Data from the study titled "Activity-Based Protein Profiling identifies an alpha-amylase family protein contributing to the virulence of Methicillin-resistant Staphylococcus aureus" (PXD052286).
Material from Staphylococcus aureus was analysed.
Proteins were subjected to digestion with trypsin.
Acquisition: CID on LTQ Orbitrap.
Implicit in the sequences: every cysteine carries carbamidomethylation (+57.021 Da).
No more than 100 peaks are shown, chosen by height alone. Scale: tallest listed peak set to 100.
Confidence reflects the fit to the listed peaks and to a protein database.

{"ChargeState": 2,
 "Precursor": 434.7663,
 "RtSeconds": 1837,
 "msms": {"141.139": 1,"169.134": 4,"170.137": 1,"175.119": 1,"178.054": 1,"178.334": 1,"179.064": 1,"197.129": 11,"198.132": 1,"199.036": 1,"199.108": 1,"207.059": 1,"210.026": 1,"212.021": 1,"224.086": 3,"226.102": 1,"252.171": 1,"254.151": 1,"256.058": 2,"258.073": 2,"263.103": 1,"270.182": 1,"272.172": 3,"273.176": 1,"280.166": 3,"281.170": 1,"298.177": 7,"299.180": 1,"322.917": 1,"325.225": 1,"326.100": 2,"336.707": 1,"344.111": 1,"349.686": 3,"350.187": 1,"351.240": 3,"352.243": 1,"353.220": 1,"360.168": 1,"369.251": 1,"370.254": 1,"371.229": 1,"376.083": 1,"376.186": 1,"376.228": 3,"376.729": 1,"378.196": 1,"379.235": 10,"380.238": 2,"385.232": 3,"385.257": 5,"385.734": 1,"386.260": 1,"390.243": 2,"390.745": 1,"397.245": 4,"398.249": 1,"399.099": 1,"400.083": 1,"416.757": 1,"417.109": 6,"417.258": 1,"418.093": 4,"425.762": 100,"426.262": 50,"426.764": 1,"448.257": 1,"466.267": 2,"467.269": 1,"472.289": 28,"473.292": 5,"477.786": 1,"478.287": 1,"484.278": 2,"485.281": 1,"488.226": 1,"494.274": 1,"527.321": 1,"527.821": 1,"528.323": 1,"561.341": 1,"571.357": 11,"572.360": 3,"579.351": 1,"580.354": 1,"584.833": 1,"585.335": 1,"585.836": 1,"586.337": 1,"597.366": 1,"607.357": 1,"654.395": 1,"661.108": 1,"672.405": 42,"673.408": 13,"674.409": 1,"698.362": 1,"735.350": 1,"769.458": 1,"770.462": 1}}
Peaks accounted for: 371.229 [b3] | 353.220 [b3-H2O] | 425.762 [p-H2O++] | 426.262 [p-H2O++ iso1] | 426.764 [p-H2O++ iso2]
Likeliest peptide: KLEHITK, long shot
Measured neutral mass: 867.518 Da